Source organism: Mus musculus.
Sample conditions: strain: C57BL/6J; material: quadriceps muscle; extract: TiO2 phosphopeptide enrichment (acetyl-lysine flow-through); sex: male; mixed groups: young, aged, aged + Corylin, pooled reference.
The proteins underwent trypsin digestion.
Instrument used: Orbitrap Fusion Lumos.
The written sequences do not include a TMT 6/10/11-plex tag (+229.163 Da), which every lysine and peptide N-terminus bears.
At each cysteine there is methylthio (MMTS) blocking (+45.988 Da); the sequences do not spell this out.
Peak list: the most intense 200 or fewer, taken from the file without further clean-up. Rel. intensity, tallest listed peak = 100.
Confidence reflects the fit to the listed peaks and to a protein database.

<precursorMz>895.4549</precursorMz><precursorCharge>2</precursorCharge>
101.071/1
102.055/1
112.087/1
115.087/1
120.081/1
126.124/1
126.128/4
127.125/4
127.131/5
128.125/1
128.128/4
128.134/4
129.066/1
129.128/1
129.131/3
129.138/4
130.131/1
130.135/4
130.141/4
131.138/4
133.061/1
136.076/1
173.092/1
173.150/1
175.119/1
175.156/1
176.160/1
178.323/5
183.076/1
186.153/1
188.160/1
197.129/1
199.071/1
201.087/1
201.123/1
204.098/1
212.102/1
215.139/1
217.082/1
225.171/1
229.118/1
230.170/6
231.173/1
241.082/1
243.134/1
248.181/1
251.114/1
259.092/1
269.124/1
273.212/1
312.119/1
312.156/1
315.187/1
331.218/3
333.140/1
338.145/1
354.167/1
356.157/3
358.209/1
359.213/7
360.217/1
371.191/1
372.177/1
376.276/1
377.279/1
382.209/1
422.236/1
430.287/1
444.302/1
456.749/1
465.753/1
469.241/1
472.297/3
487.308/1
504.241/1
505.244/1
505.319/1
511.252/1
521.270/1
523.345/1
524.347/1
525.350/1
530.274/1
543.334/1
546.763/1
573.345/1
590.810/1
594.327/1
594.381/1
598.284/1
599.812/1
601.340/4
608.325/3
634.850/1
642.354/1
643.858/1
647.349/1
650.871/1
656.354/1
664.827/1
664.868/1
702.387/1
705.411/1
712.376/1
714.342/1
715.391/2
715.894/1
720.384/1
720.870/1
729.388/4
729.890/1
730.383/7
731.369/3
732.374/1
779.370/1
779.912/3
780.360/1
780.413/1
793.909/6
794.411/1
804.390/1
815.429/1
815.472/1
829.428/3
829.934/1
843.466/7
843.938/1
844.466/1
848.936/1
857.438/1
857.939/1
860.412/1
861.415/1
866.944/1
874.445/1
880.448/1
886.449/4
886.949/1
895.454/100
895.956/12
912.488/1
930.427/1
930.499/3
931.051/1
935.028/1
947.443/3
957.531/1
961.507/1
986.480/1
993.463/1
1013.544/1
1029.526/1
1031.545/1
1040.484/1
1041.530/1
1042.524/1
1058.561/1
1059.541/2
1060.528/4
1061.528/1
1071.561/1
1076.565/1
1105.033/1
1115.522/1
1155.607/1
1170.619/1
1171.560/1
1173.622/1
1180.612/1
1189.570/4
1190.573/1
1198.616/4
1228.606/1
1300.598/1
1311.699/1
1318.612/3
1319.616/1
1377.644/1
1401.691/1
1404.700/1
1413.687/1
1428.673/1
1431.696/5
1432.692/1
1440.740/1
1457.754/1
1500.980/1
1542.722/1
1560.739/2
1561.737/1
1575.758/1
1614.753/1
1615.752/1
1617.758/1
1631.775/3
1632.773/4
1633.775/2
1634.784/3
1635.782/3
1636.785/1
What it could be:
1) ELEELSERLEEAGG [low]
2) ELEEISERLEEAGG [low]
Neutral mass: 1788.895 Da
Peak identities (top candidate): 101.07 = int. AG-CO | 102.06 = E immonium | 112.09 = R-NH3 immonium | 126.12 = reporter | 126.13 = reporter | 127.13 = reporter | 127.13 = reporter | 128.13 = reporter | 128.13 = reporter | 128.13 = reporter | 129.07 = int. AG | 129.13 = reporter | 129.13 = reporter | 129.14 = reporter | 130.13 = reporter | 130.14 = reporter | 130.14 = reporter | 131.14 = reporter | 133.06 = y2 | 173.09 = int. EA-CO | 183.08 = int. EA-H2O | 199.07 = int. SE-H2O | 201.09 = int. EA | 201.12 = int. LS | 204.10 = y3 | 215.14 = int. LE-CO | 217.08 = int. SE | 230.17 = intact tag | 231.17 = intact tag M+1 | 241.08 = int. EE-H2O | 243.13 = int. LE | 259.09 = int. EE | 331.22 = a1 | 333.14 = y4 | 354.17 = int. LEE-H2O | 359.21 = b1 | 360.22 = b1 M+1 | 372.18 = int. LEE | 444.30 = a2 | 472.30 = b2 | 573.35 = a3 | 599.81 = b8-NH3++ | 601.34 = b3 | 608.33 = b8++ | 656.35 = b9-NH3++ | 664.87 = b9++ | 702.39 = a4 | 712.38 = b4-H2O | 714.34 = y7-NH3 | 720.38 = b10-H2O++ | 720.87 = b10-NH3++ | 729.39 = b10++ | 729.89 = b10++ M+1 | 730.38 = b4 | 731.37 = y7 | 732.37 = y7 M+1 | 793.91 = b11++ | 794.41 = b11++ M+1 | 815.47 = a5 | 829.43 = b12++ | 829.93 = b12++ M+1 | 843.47 = b5 | 844.47 = b5 M+1 | 848.94 = b13-H2O++ | 857.94 = b13++ | 860.41 = y8 | 861.42 = y8 M+1 | 886.45 = precursor-H2O++ | 886.95 = precursor-H2O++ M+1 | 895.45 = precursor++ | 895.96 = precursor++ M+1 | 912.49 = b6-H2O | 930.50 = b6 | 947.44 = y9 | 1031.55 = a7 | 1041.53 = b7-H2O | 1059.54 = b7 | 1060.53 = y10 | 1061.53 = y10 M+1 | 1171.56 = y11-H2O | 1189.57 = y11 | 1190.57 = y11 M+1 | 1198.62 = b8-NH3 | 1300.60 = y12-H2O | 1311.70 = b9-NH3 | 1318.61 = y12 | 1319.62 = y12 M+1 | 1413.69 = y13-H2O | 1431.70 = y13 | 1432.69 = y13 M+1 | 1440.74 = b10-NH3